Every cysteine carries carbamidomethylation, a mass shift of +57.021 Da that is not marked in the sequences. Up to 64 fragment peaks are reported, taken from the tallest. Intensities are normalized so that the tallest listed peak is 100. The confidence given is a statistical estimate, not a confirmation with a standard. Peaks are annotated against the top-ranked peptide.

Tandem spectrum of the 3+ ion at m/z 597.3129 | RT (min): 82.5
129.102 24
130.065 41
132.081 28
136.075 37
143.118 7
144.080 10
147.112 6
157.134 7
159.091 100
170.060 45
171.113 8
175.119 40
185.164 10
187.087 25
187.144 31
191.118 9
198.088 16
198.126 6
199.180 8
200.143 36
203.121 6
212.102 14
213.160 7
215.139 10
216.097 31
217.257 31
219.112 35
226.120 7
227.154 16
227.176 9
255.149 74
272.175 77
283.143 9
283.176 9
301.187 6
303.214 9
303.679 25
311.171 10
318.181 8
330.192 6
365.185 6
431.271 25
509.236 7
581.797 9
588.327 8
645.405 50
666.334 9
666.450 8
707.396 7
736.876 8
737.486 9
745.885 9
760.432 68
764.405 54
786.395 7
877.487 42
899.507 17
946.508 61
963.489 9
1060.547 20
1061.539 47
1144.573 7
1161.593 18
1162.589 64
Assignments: 175.119 [y(1) +R]; 303.214 [y(2) +K]; 431.271 [y(3) +Q]; 645.405 [y(5) +TI]; 760.432 [y(6) +D]; 946.508 [y(7) +W]; 1061.539 [y(8) +N(+0.98)]; 1162.589 [y(9) +T]; 581.797 [y(9)(2+)]; 745.885 [y(13)(2+)]; 1144.573 [y(9)-H2O]; 736.876 [y(13)-H2O(2+)]; 272.175 [a(2)]; 198.088 [GGT-H2O internal]; 216.097 [GGT internal]; 159.091 [imm(W)]
First choice: WLGGTLTN(+0.98)WDTIQKR (0.98)
Theoretical neutral mass: 1788.9159 Da | Mass error: +0.6 ppm | Share of listed intensity explained: 42% | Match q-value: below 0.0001 | Measured neutral mass: 1788.917 Da

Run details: The sample comes from Streptococcus mutans serotype C. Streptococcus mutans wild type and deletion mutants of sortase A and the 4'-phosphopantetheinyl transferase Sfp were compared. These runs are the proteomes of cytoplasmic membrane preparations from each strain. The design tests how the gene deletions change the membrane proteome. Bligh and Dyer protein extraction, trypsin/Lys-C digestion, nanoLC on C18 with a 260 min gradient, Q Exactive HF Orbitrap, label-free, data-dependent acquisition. Sample conditions: material: cytoplasmic membrane; medium: Terleckyj defined medium; genotype: wild type. For digestion, trypsin was used. The experiment used Q Exactive HF as its mass spectrometer.